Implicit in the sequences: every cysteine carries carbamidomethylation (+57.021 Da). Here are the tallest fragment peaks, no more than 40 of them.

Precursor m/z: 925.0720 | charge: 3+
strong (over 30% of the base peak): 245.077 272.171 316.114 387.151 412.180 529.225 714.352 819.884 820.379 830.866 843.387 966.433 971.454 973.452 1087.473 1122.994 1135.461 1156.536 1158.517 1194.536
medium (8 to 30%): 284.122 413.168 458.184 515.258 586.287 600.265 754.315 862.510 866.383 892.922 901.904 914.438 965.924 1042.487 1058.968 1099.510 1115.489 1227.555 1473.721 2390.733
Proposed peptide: DEAAAAAGGEGAAAPGEQAGGAGAEGAAGGEPR + a sodium ion in place of a proton (+21.982 Da) (site open)
Certainty: 90%
Protein match: Myristoylated alanine-rich C-kinase substrate (Marcks, P26645); Organism: Mus musculus
Ion assignments: 272.171 is y2; 515.258 is y5; 586.287 is y6; 714.352 is y8; 843.387 is y9; 914.438 is y10; 971.454 is y11; 1042.487 is y12; 1099.510 is y13; 1156.536 is y14; 1227.555 is y15; 830.866 is y19^2; 866.383 is y20^2; 901.904 is y21^2; 965.924 is y23^2; 1058.968 is y25^2; 1087.473 is y26^2; 1122.994 is y27^2; 1158.517 is y28^2; 245.077 is b2; 316.114 is b3; 387.151 is b4; 458.184 is b5; 529.225 is b6; 600.265 is b7; 284.122 is int GEP

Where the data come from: Biological source: Mus musculus. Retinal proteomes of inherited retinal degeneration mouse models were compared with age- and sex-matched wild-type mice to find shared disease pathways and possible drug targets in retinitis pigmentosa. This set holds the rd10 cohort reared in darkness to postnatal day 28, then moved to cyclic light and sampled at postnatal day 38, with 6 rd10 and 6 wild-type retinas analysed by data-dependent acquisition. Sample conditions: material: retina; genotype: Pde6b rd10 homozygous; health: retinitis pigmentosa model; time: postnatal day 38; setting: dark rearing to postnatal day 28, then cyclic light rearing for 9 days; sex: male. Proteolysis was carried out with trypsin. The mass spectrometer used was Q Exactive, with HCD as the fragmentation method.